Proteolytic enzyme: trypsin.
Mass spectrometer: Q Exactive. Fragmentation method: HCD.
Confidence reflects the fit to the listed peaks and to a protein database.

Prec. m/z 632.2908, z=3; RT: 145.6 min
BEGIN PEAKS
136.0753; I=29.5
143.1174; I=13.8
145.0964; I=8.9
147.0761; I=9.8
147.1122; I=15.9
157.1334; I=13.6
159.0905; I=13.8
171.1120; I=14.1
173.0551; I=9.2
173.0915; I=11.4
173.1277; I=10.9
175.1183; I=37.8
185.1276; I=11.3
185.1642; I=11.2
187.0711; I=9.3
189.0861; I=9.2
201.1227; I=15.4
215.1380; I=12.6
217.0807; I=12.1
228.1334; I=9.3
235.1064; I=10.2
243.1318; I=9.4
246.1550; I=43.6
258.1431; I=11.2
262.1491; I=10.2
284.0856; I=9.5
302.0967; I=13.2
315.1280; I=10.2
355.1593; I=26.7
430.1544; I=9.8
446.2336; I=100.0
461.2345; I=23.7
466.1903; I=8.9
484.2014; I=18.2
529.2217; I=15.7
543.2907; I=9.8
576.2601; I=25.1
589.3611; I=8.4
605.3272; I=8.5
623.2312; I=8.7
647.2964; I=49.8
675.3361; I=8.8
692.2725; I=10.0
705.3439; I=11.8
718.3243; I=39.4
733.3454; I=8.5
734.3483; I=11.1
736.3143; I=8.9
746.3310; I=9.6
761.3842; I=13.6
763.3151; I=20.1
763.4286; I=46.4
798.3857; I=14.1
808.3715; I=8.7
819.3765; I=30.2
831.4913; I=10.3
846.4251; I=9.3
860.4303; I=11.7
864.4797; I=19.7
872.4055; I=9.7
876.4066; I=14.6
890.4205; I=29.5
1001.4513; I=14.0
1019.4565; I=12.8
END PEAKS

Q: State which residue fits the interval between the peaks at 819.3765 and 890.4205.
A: Gap of 71.0440 observed, consistent with residue mass 71.0371 for alanine (A).

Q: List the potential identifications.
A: DGEQVYAIEATAADGEQK (confidence 99%)

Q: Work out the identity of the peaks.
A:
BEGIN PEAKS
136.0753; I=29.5 [Y immonium]
143.1174; I=13.8 [unassigned]
145.0964; I=8.9 [unassigned]
147.0761; I=9.8 [unassigned]
147.1122; I=15.9 [y1]
157.1334; I=13.6 [unassigned]
159.0905; I=13.8 [unassigned]
171.1120; I=14.1 [unassigned]
173.0551; I=9.2 [b2]
173.0915; I=11.4 [unassigned]
173.1277; I=10.9 [unassigned]
175.1183; I=37.8 [unassigned]
185.1276; I=11.3 [unassigned]
185.1642; I=11.2 [unassigned]
187.0711; I=9.3 [unassigned]
189.0861; I=9.2 [unassigned]
201.1227; I=15.4 [unassigned]
215.1380; I=12.6 [unassigned]
217.0807; I=12.1 [unassigned]
228.1334; I=9.3 [unassigned]
235.1064; I=10.2 [unassigned]
243.1318; I=9.4 [unassigned]
246.1550; I=43.6 [unassigned]
258.1431; I=11.2 [y2-NH3]
262.1491; I=10.2 [unassigned]
284.0856; I=9.5 [b3-H2O]
302.0967; I=13.2 [b3]
315.1280; I=10.2 [internal GEQ]
355.1593; I=26.7 [unassigned]
430.1544; I=9.8 [b4]
446.2336; I=100.0 [unassigned]
461.2345; I=23.7 [y4]
466.1903; I=8.9 [unassigned]
484.2014; I=18.2 [unassigned]
529.2217; I=15.7 [b5]
543.2907; I=9.8 [unassigned]
576.2601; I=25.1 [y5]
589.3611; I=8.4 [unassigned]
605.3272; I=8.5 [unassigned]
623.2312; I=8.7 [unassigned]
647.2964; I=49.8 [y6]
675.3361; I=8.8 [unassigned]
692.2725; I=10.0 [unassigned]
705.3439; I=11.8 [unassigned]
718.3243; I=39.4 [unassigned]
733.3454; I=8.5 [unassigned]
734.3483; I=11.1 [unassigned]
736.3143; I=8.9 [unassigned]
746.3310; I=9.6 [unassigned]
761.3842; I=13.6 [unassigned]
763.3151; I=20.1 [b7]
763.4286; I=46.4 [unassigned]
798.3857; I=14.1 [unassigned]
808.3715; I=8.7 [unassigned]
819.3765; I=30.2 [y8]
831.4913; I=10.3 [unassigned]
846.4251; I=9.3 [unassigned]
860.4303; I=11.7 [unassigned]
864.4797; I=19.7 [unassigned]
872.4055; I=9.7 [y9-H2O]
876.4066; I=14.6 [b8]
890.4205; I=29.5 [y9]
1001.4513; I=14.0 [y10-H2O]
1019.4565; I=12.8 [y10]
END PEAKS